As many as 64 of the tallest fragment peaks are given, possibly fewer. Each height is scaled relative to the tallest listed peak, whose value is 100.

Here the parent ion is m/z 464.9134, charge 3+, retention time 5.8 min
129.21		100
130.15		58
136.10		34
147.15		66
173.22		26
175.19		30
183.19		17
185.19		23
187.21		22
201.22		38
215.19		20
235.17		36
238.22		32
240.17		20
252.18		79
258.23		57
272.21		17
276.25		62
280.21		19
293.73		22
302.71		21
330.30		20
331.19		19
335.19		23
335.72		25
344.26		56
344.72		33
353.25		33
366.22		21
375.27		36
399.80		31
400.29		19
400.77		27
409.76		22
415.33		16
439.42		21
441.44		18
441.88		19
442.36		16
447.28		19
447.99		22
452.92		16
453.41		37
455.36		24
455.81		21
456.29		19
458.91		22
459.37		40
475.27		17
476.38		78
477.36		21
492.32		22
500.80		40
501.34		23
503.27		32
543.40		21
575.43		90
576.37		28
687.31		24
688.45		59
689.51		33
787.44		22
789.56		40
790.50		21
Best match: NHNHTTIVTVEK - secure, 99%
Modified residues: none | Chemical formula: C59H97N19O20 | Explained intensity: 45% | Bond coverage: 10 of 11 | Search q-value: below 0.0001 | Organism: Nitrosopumilus maritimus | Observed mass: 1391.718 Da | Stretches of unproven order: N1-H2
Fragment ions: {"147.15": "y1", "276.25": "y2", "375.27": "y3", "476.38": "y4", "575.43": "y5", "688.45": "y6", "344.72": "y6²⁺", "789.56": "y7", "252.18": "b2", "366.22": "b3", "503.27": "b4", "302.71": "b5²⁺", "353.25": "b6²⁺", "409.76": "b7²⁺", "129.21": "y1-H2O", "687.31": "b6-H2O", "475.27": "a4", "477.36": "y4 13C", "576.37": "y5 13C", "689.51": "y6 13C", "790.50": "y7 13C"}

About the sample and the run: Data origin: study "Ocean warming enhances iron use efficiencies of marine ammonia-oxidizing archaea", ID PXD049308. The sample analysed here came from Nitrosopumilus maritimus SCM1. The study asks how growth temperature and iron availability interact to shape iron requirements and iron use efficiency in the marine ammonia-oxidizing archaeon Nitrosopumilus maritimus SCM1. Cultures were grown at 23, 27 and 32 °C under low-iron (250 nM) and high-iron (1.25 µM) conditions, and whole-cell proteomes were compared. The peptides result from digestion with trypsin. MS/MS acquired on Orbitrap Fusion. Low-resolution MS/MS; allow 0.5 m/z on fragment masses.